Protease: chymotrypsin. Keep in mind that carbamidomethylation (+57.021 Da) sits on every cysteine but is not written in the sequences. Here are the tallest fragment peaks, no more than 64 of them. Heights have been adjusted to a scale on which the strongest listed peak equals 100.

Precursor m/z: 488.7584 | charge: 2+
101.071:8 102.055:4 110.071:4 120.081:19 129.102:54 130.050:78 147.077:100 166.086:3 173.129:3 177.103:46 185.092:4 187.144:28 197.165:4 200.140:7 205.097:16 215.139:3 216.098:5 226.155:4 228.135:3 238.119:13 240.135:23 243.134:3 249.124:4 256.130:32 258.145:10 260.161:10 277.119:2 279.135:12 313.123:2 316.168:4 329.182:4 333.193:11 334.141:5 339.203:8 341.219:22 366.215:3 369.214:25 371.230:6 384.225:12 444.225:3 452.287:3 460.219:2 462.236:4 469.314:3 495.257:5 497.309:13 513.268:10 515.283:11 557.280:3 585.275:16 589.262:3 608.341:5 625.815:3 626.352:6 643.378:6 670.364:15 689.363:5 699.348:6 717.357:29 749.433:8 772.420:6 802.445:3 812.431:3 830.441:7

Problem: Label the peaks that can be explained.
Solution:
147.077 → y1 +Q
260.161 → y2 +I
515.283 → y5 +PSA
643.378 → y6 +K
772.420 → y7 +E
205.097 → b2 +GF
334.141 → b3 +E
462.236 → b4 +K
717.357 → b7 +PSA
830.441 → b8 +I
130.050 → y1-NH3
243.134 → y2-NH3
626.352 → y6-NH3
444.225 → b4-H2O
699.348 → b7-H2O
812.431 → b8-H2O
177.103 → a2
689.363 → a7
802.445 → a8
185.092 → internal PS
226.155 → internal KP
238.119 → internal PSA-H2O
240.135 → internal EK-H2O
249.124 → internal FE-CO
256.130 → internal PSA
258.145 → internal EK
277.119 → internal FE
369.214 → internal PSAI
384.225 → internal KPSA
101.071 → Q immonium
102.055 → E immonium
120.081 → F immonium

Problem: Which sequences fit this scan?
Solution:
  GFEKPSAIQ - very high, 99%